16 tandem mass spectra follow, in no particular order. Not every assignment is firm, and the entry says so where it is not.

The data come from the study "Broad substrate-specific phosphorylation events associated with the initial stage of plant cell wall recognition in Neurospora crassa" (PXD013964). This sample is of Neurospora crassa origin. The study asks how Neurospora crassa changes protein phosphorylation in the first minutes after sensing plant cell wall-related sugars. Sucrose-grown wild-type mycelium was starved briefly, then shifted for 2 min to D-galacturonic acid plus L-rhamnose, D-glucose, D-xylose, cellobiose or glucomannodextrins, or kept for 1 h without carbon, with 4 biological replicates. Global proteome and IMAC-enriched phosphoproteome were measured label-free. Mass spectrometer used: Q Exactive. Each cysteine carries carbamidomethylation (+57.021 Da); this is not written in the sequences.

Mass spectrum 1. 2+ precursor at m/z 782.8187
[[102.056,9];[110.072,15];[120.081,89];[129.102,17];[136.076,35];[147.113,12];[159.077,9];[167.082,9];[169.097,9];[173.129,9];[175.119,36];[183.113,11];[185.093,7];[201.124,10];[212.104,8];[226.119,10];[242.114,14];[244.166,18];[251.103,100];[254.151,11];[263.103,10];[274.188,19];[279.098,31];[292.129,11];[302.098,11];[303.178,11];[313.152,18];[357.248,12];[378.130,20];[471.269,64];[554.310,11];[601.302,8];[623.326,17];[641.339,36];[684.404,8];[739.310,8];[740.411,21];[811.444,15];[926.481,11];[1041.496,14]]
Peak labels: 175.12 = y(1) | 303.18 = y(3) | 471.27 = y(5) | 739.31 = y(7) | 279.10 = b(2) | 554.31 = y(6)-H3PO4 | 641.34 = y(7)-H3PO4 | 740.41 = y(8)-H3PO4 | 811.44 = y(9)-H3PO4 | 1041.50 = y(11)-H3PO4 | 251.10 = a(2) | 169.10 = internal-PA | 226.12 = internal-PAG | 263.10 = internal-FD | 302.10 = internal-DDA | 378.13 = internal-FDD | 120.08 = imm. F | 136.08 = imm. Y
Call: DYFDDAVST[+79.9663]PAGAR
Confidence: good, 90%
Could also be: DYFDDAVS[+79.9663]TPAGAR, speculative, 10%
The doubt is over which residue is modified.
Modifications: phosphorylation on T9
Monoisotopic mass: 1563.6243 Da
Mass error: -0.9 ppm
Matched intensity: 67%

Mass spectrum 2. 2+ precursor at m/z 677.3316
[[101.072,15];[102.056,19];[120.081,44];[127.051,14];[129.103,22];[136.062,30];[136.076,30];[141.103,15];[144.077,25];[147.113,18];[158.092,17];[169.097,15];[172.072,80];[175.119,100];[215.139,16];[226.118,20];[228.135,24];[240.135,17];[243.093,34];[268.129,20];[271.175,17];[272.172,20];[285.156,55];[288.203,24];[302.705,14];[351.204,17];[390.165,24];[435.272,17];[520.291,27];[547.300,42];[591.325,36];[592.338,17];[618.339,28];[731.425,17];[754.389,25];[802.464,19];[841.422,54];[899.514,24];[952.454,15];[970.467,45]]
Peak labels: 175.12 = y(1) | 547.30 = y(4) | 618.34 = y(5) | 731.43 = y(6) | 802.46 = y(7) | 899.51 = y(8) | 158.09 = y(1)-NH3 | 101.07 = imm. Q | 120.08 = imm. F
Call: ISSS[+79.9663]PALAPFQR
Confidence: tentative, 55%
Could also be: IS[+79.9663]SSPALAPFQR, speculative, 25%; ISS[+79.9663]SPALAPFQR, speculative, 15%
The doubt is over which residue is modified.

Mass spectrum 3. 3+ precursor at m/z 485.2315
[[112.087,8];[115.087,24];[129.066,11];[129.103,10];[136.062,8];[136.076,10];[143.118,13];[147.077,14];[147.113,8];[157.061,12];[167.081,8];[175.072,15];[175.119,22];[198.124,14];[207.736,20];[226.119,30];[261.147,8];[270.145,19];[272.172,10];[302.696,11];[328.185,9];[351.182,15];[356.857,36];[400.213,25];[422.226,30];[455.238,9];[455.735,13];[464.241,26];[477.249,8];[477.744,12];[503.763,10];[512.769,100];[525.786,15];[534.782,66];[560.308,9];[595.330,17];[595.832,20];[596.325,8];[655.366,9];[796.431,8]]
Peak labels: -
Call: no confident match

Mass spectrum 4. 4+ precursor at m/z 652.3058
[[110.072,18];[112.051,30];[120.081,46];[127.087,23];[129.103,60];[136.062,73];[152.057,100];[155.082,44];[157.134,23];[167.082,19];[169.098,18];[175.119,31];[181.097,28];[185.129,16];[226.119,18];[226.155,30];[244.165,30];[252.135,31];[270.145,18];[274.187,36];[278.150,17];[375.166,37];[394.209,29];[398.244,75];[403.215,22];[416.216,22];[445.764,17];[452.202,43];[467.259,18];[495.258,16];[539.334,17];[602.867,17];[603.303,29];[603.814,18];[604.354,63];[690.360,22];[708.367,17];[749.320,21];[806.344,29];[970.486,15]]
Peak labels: -
Call: not identified

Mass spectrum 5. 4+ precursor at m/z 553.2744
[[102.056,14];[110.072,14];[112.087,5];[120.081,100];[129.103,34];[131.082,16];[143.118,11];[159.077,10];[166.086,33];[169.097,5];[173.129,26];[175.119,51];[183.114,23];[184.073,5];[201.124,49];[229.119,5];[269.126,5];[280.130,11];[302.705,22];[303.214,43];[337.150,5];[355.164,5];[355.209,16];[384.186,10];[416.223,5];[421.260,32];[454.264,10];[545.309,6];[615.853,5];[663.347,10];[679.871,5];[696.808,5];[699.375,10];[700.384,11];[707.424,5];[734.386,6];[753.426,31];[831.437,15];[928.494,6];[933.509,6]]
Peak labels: -
Call: unknown

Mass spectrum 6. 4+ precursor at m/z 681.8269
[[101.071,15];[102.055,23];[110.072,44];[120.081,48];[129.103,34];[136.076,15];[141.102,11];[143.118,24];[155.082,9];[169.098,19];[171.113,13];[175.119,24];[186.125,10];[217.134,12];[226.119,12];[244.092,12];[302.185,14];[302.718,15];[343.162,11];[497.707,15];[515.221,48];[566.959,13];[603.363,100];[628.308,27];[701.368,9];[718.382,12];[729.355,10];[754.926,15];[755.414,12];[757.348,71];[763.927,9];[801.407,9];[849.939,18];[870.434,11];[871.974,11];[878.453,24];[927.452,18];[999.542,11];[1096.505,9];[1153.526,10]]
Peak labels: -
Call: unassigned

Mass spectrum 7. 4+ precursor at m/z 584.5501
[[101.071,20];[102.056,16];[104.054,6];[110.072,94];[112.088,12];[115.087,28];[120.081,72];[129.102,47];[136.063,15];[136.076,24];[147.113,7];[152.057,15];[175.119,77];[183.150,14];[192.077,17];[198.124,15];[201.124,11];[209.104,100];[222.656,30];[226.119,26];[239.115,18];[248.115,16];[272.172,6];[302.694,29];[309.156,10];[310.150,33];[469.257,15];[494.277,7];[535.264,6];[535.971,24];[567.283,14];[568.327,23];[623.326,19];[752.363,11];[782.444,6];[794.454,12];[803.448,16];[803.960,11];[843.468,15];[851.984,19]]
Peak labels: -
Call: unknown

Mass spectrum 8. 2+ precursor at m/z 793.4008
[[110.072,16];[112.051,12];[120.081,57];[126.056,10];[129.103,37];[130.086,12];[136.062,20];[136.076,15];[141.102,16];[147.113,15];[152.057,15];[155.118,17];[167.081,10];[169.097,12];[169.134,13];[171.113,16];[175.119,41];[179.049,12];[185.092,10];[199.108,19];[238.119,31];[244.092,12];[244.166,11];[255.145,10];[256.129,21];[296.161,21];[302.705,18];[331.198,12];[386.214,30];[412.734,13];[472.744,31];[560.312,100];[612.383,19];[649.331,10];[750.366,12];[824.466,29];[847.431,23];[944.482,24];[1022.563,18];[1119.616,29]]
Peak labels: 175.12 = y(1) | 386.21 = y(3) | 612.38 = y(5) | 824.47 = y(7) | 412.73 = y(7)^2+ | 1022.56 = y(9) | 1119.62 = y(10) | 560.31 = y(10)^2+ | 169.10 = b(2)-H3PO4 | 256.13 = b(3)-H3PO4 | 296.16 = internal-PPT
Call: VS[+79.9663]SIPPTPDLIPNR
Confidence: fair, 75%
Could also be: VSS[+79.9663]IPPTPDLIPNR, speculative, 25%
The doubt is over which residue is modified.

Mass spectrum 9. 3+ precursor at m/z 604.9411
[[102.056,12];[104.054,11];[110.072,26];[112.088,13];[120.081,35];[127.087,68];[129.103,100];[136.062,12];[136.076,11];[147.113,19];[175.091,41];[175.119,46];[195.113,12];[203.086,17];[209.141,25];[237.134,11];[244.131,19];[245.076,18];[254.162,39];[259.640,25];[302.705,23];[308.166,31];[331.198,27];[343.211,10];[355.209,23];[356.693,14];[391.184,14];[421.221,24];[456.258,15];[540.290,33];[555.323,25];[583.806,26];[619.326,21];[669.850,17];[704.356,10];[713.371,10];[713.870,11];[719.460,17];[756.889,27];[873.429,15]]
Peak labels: 175.12 = y(1) | 456.26 = y(4) | 355.21 = y(6)^2+ | 203.09 = b(2) | 254.16 = y(2)-H2O | 540.29 = y(10)-H3PO4^2+ | 583.81 = y(11)-H3PO4^2+ | 619.33 = y(12)-H3PO4^2+ | 669.85 = y(13)-H3PO4^2+ | 713.37 = y(14)-H3PO4^2+ | 756.89 = y(15)-H3PO4^2+ | 175.09 = a(2) | 104.05 = imm. M | 112.09 = imm. R-NH3 | 120.08 = imm. F | 713.87 = y(14)-H3PO4^2+ 13C
Call: AMSSTASPFGS[+79.9663]PRPSPR
Confidence: good, 90%
Could also be: AMSSTAS[+79.9663]PFGSPRPSPR, speculative, 5%
The doubt is over which residue is modified.
Modifications: phosphorylation on S11
Monoisotopic mass: 1811.8026 Da
Mass error: -0.6 ppm
Matched intensity: 40%

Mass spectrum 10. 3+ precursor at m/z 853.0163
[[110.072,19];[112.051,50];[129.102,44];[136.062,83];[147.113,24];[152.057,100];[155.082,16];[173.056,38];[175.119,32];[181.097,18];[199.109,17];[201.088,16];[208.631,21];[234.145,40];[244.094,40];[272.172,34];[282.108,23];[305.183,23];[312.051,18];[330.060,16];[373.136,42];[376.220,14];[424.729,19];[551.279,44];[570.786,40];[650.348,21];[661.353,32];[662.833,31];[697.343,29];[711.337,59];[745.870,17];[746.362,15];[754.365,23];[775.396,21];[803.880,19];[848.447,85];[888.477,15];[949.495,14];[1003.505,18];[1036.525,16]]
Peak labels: -
Call: none found

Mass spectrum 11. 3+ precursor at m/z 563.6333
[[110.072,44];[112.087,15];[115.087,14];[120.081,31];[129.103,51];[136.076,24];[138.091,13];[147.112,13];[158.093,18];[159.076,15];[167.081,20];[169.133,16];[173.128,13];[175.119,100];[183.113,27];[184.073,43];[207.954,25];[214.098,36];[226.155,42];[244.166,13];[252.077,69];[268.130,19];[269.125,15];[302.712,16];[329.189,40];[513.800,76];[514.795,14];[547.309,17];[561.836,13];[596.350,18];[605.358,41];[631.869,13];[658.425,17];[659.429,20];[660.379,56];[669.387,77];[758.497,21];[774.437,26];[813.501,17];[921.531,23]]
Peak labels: -
Call: not identified

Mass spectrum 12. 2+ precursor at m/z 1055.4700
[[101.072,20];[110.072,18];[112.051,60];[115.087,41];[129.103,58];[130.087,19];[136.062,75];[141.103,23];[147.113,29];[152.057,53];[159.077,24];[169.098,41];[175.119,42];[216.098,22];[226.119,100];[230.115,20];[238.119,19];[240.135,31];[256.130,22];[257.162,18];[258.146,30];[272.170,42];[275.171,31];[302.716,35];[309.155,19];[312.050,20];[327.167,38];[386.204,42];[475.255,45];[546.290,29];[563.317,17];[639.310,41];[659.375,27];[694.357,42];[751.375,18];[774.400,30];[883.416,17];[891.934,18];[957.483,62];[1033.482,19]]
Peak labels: 147.11 = y(1) | 275.17 = y(2) | 475.26 = y(4) | 546.29 = y(5) | 659.38 = y(6) | 774.40 = y(7) | 159.08 = b(2) | 230.12 = b(3) | 327.17 = b(4) | 129.10 = y(1)-H2O | 130.09 = y(1)-NH3 | 257.16 = y(2)-H2O | 258.15 = y(2)-NH3 | 386.20 = y(3)-H2O | 891.93 = y(16)-H3PO4^2+ | 309.16 = b(4)-H2O | 240.14 = internal-AAP | 101.07 = imm. Q
Call: SAAPQTQS[+79.9663]QDEIDLAAEQK
Confidence: fair, 70%
Could also be: SAAPQT[+79.9663]QSQDEIDLAAEQK, speculative, 30%
The doubt is over which residue is modified.

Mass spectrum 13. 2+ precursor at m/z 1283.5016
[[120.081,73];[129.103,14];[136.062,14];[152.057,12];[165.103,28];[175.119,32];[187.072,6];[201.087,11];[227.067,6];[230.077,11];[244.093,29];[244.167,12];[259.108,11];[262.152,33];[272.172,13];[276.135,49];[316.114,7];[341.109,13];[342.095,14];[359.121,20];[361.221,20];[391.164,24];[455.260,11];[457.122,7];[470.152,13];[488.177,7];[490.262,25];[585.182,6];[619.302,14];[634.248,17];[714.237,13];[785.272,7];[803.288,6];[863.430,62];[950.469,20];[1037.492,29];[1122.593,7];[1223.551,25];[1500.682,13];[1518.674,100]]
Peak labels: 175.12 = y(1) | 262.15 = y(2) | 361.22 = y(3) | 490.26 = y(4) | 619.30 = y(5) | 863.43 = y(7) | 950.47 = y(8) | 1037.49 = y(9) | 1223.55 = y(11) | 276.14 = b(2) | 391.16 = b(3) | 634.25 = b(5) | 1518.67 = y(14)-H3PO4 | 259.11 = b(2)-NH3 | 488.18 = b(4)-NH3 | 803.29 = b(7)-NH3 | 187.07 = internal-DA | 201.09 = internal-AE | 230.08 = internal-DN | 244.09 = internal-QD | 316.11 = internal-EDA | 341.11 = internal-DNE-H2O | 359.12 = internal-DNE | 120.08 = imm. F
Call: FQDNEDAEPS[+79.9663]EGESSPFEEVSR selected as M+1
Confidence: firm, 99%
Modifications: phosphorylation on S10
Monoisotopic mass: 2563.9864 Da
Matched intensity: 77%

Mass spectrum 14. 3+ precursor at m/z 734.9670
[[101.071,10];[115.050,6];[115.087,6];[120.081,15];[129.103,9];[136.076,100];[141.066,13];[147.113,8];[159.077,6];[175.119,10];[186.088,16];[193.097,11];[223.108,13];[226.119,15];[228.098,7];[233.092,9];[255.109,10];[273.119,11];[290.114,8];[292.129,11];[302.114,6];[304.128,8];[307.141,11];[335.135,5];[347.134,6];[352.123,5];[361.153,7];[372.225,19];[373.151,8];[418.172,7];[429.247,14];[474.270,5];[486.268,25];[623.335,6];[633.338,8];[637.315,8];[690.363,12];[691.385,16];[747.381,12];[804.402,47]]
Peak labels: 147.11 = y(1) | 372.23 = y(3) | 429.25 = y(4) | 486.27 = y(5) | 633.34 = y(6) | 690.36 = y(7) | 747.38 = y(8) | 804.40 = y(9) | 115.05 = b(2) | 186.09 = b(3) | 273.12 = b(4) | 129.10 = y(1)-H2O | 255.11 = b(4)-H2O | 418.17 = b(5)-H2O | 141.07 = internal-AS-H2O | 159.08 = internal-AS | 226.12 = internal-PQ | 292.13 = internal-YQ | 335.14 = internal-YGGG | 101.07 = imm. Q | 120.08 = imm. F | 136.08 = imm. Y
Call: GGASYGGGYQNS[+79.9663]GYGGGFGGPQK
Confidence: good, 90%
Modifications: phosphorylation on S12
Monoisotopic mass: 2201.8804 Da
Mass error: -0.5 ppm
Matched intensity: 72%

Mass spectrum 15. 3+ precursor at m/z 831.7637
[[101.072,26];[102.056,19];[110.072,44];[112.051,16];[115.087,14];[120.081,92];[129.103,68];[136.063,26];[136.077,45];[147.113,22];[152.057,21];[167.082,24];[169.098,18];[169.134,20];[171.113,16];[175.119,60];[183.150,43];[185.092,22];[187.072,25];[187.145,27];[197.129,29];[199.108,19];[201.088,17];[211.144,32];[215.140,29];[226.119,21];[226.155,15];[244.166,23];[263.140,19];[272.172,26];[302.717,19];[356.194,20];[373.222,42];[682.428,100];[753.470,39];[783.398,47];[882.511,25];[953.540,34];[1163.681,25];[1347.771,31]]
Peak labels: -
Call: unassigned

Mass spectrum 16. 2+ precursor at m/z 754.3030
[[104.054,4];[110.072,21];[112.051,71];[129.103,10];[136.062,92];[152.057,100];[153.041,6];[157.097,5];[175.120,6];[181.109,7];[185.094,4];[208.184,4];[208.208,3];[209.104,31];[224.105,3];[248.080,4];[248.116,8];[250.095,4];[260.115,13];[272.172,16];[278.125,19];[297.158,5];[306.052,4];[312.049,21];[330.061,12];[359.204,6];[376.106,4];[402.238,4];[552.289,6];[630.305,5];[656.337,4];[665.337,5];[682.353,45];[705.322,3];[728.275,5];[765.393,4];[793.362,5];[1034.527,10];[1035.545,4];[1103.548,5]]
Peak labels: 175.12 = y(1) | 272.17 = y(2) | 359.20 = y(3) | 682.35 = y(6) | 209.10 = b(2) | 376.11 = b(3) | 765.39 = y(7)-H3PO4 | 1034.53 = y(10)-H3PO4 | 278.13 = b(3)-H3PO4 | 728.28 = b(7)-H3PO4 | 181.11 = a(2) | 705.32 = precursor-H3PO4^2+ | 110.07 = imm. H | 1035.55 = y(10)-H3PO4 13C
Call: HAS[+79.9663]PTAT[+79.9663]PPESPR
Confidence: good, 85%
Could also be: HAS[+79.9663]PT[+79.9663]ATPPESPR, speculative, 10%
The doubt is over which residue is modified.
Modifications: phosphorylation on S3 and phosphorylation on T7
Monoisotopic mass: 1506.5905 Da
Mass error: +0.6 ppm
Matched intensity: 31%